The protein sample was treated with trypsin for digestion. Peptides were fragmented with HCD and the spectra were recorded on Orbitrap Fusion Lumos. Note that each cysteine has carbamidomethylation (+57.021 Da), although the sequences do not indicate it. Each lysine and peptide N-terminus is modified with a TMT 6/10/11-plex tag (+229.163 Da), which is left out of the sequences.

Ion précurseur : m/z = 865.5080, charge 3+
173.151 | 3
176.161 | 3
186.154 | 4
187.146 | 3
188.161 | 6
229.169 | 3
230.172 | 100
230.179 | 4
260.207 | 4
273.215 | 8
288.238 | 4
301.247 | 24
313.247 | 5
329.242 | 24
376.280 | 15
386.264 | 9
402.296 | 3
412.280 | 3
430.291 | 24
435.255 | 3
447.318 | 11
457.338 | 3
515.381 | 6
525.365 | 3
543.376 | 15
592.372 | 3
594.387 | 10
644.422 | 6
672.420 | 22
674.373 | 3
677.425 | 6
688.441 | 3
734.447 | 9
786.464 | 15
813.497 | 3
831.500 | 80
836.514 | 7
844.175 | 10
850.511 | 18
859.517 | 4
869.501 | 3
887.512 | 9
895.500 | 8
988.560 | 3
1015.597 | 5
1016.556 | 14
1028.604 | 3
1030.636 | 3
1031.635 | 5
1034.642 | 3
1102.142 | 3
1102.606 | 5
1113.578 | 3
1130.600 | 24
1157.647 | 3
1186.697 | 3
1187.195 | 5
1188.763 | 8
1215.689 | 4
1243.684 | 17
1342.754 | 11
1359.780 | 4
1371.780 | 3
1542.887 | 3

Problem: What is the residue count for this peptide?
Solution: A total of 17 residues.

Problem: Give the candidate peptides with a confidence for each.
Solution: VTIENTENLVKPGM[Oxidation]FAK
ID confidence: high

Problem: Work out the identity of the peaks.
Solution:
- tag ion, 230.172
- a1, 301.247
- b1, 329.242
- y1, 376.280
- a2, 402.296
- b2-H2O, 412.280
- b2, 430.291
- y2, 447.318
- int(VK), 457.338
- a3, 515.381
- b3-H2O, 525.365
- b3, 543.376
- y3, 594.387
- a4, 644.422
- b4, 672.420
- y4-CH4SO, 677.425
- y5-CH4SO, 734.447
- b5, 786.464
- y6-CH4SO, 831.500
- p-CH4SO+++, 844.175
- b11++, 850.511
- a6, 859.517
- b6-H2O, 869.501
- b6, 887.512
- y6, 895.500
- a7, 988.560
- b7, 1016.556
- a8, 1102.606
- b8-NH3, 1113.578
- b8, 1130.600
- y7-CH4SO, 1188.763
- a9, 1215.689
- b9, 1243.684
- b10, 1342.754

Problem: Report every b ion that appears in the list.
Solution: b1, b2, b3, b4, b5, b6, b7, b8, b9, b10 and b11.